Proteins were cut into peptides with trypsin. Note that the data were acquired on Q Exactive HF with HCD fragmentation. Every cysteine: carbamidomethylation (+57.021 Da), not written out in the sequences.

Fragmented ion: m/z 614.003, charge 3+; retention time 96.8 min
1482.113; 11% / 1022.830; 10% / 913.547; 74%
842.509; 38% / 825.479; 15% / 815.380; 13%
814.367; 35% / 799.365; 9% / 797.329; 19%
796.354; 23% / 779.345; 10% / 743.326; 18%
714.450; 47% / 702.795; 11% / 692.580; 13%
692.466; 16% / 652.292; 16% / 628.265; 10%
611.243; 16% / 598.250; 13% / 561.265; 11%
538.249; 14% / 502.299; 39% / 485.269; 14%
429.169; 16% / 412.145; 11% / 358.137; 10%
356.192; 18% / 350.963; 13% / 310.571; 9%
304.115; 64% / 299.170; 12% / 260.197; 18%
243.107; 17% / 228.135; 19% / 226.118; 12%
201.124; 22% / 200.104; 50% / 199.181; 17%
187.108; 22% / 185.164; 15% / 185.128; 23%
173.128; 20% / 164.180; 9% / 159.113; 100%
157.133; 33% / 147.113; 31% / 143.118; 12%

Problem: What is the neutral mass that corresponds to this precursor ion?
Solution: 1838.987 Da [(m/z − 1.00728) × 3].

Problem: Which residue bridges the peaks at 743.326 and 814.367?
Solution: Between the peaks lies a gap of 71.041, matching alanine (A), for which the residue mass is 71.037.

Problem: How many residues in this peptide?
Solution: The peptide has 17 residues.

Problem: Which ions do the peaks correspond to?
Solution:
147.113	y1
260.197	y2
502.299	y4
714.450	y6
842.509	y7
913.547	y8
187.108	b2
743.326	b7
814.367	b8
485.269	y4-NH3
825.479	y7-NH3
598.250	b6-NH3
796.354	b8-H2O
159.113	a2
157.133	int AI-CO
185.128	int AI
200.104	int AQ
228.135	int VQ
243.107	int QN
299.170	int AQV
356.192	int LNQ
358.137	int QND

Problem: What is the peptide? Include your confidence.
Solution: SVQNDAQAIAQVLNQLK, probability 0.99

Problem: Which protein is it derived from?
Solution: Desmoplakin (DSP, E1BKT9), residues 721 to 737.

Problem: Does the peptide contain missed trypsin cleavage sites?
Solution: Missed cleavages: none.

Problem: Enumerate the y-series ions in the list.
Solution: y1, y2, y4, y6, y7 and y8.

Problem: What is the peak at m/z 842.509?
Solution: Ion: y7. m/z: 842.509. Corresponds to the last 7 residues (QVLNQLK), charge 1+.